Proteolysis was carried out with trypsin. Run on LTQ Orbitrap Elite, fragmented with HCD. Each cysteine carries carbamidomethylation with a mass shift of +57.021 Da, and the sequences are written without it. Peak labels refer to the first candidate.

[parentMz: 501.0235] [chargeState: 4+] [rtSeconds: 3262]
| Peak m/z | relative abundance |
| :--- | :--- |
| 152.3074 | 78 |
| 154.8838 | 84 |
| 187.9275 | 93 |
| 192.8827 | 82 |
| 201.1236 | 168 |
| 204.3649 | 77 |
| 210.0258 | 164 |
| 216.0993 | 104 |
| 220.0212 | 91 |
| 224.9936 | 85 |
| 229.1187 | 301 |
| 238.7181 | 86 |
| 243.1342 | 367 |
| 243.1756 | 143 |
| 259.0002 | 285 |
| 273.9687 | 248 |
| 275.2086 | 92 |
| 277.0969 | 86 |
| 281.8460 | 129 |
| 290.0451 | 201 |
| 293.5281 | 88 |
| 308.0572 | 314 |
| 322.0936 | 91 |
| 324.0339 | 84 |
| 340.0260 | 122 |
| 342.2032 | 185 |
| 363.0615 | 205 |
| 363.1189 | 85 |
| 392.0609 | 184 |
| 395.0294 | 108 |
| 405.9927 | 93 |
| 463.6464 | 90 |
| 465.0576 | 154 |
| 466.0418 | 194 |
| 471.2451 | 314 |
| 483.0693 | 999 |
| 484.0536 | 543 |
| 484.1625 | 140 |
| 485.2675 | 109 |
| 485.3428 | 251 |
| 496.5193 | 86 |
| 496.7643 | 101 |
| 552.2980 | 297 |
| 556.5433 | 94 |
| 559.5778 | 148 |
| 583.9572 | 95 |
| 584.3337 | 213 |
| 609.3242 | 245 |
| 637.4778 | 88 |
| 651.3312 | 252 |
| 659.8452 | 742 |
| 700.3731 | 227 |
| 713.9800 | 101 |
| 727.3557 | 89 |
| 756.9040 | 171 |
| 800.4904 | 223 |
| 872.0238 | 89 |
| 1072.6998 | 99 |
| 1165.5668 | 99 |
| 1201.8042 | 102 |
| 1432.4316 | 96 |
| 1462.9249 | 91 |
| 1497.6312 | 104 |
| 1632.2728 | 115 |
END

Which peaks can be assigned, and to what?
659.8452 y12(2+) | 471.2451 b4 | 229.1187 b2 | 552.2980 y10(2+) | 651.3312 y12-NH3(2+) | 485.3428 y4 | 609.3242 y11(2+) | 700.3731 y13-H2O(2+) | 800.4904 y7 | 584.3337 b5 | 342.2032 b3 | 201.1236 a2 | 243.1756 y4(2+) | 496.7643 precursor-NH3(4+) | 275.2086 y2 | 496.5193 precursor-H2O(4+)

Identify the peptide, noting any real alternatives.
VEIELVTNSSESLDPIKK
Reliability: confident, 99%

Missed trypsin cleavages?
Yes, 1: after K17.

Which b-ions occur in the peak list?
b2, b3, b4 and b5.